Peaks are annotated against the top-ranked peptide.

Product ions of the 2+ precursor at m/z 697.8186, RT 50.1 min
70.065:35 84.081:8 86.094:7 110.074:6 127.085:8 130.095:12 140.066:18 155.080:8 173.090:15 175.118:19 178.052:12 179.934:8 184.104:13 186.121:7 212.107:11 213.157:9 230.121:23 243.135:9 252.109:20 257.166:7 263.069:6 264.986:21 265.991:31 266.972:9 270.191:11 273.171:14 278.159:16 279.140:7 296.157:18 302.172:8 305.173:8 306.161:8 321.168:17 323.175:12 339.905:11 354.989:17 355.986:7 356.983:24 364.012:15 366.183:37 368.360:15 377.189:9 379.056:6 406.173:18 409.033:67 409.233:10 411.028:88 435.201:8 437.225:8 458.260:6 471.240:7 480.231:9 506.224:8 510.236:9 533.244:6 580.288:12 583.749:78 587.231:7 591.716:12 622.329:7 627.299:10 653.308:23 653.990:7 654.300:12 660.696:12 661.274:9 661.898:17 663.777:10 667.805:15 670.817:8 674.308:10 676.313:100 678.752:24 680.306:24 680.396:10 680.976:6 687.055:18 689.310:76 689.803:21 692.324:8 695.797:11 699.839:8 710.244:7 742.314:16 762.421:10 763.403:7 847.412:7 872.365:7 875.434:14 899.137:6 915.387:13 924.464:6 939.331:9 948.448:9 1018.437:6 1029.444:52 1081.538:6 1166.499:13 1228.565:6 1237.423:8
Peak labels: 110.074 -> imm H, 175.118 -> y1, 212.107 -> b2-17, 306.161 -> y2, 366.183 -> b3, 377.189 -> y3, 480.231 -> b4, 506.224 -> y8-18^2+, 583.749 -> y9^2+, 627.299 -> b5, 653.308 -> y5, 689.310 -> precursor-17^2+, 742.314 -> b6, 872.365 -> b7-17, 915.387 -> y7, 1018.437 -> b8, 1029.444 -> y8, 1166.499 -> y9
First choice: GK[Carbamyl]HNFDFEAMR (tentative); alternatively [Carbamyl]-GKHNFDFEAMR (doubtful)
Positional isomers that this scan does not fully resolve.

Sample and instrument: Derived from Haloferax mediterranei ATCC 33500. Recorded for this sample: strain: R-4 (ATCC 33500); material: membrane fraction (detergent micelles); genotype: wild type; treatment: anaerobic with 50 mM nitrate (denitrifying); time: 6 days anaerobic incubation; medium: 20% salt water with 0.5% yeast extract; extract: Triton X-100 solubilised membrane proteins; method: reversed-phase peptide LC, positive ESI QTOF, Auto MS/MS. Proteins were cut into peptides with trypsin. Tandem mass spectra were obtained by CID.